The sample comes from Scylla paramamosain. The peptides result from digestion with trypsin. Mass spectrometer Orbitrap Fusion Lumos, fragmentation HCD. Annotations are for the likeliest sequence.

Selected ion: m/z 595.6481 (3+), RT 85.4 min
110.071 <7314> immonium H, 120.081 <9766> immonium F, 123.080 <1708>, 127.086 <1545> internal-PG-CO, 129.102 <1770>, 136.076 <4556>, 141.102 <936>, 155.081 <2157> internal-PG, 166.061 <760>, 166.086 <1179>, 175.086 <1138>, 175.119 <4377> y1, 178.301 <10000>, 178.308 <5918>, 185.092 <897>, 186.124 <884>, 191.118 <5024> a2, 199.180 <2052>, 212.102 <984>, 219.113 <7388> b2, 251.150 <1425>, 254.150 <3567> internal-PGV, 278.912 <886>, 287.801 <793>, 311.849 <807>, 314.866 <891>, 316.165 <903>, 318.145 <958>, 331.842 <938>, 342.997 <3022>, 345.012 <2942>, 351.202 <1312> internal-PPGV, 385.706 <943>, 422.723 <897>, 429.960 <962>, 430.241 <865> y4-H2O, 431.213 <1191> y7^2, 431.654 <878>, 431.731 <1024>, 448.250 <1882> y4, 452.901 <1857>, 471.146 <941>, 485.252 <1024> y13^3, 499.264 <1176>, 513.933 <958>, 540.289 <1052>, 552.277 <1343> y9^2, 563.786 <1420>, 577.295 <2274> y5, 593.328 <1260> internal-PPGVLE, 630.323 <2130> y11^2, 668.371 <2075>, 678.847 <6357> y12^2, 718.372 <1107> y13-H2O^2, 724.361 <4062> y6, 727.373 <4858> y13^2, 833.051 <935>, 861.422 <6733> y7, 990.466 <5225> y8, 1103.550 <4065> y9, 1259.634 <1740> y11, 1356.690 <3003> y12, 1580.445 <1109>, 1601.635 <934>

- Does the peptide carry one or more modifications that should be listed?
  No, there is none to report.

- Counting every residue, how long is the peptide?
  It has 16 residues.

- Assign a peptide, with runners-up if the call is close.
  1. FALPPGVLEHFETATR [confident]